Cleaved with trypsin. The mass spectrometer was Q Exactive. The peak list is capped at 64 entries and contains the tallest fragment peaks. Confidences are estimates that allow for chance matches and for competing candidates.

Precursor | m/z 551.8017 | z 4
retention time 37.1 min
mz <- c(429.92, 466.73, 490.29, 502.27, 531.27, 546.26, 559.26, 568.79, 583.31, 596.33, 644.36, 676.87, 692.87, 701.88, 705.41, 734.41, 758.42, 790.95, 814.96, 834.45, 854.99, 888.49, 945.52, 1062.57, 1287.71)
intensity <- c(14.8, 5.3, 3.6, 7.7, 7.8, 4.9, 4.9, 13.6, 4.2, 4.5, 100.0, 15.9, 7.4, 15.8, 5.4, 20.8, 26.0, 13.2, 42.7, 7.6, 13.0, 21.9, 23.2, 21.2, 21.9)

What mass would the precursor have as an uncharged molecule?
The neutral mass is 2203.178 Da, from (m/z − 1.00728) × 4.

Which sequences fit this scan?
{"ISNNFLLDPKDLESKLTEK": "99%"}

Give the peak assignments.
429.92,y11 3+
490.29,y4
559.26,b5-NH3
583.31,int(PKDLE)
644.36,y11 2+
676.87,b12-H2O 2+
692.87,y12-H2O 2+
701.88,y12 2+
705.41,y6
758.42,y13 2+
814.96,y14 2+
834.45,y7
888.49,y15 2+
945.52,y16 2+
1062.57,y9
1287.71,y11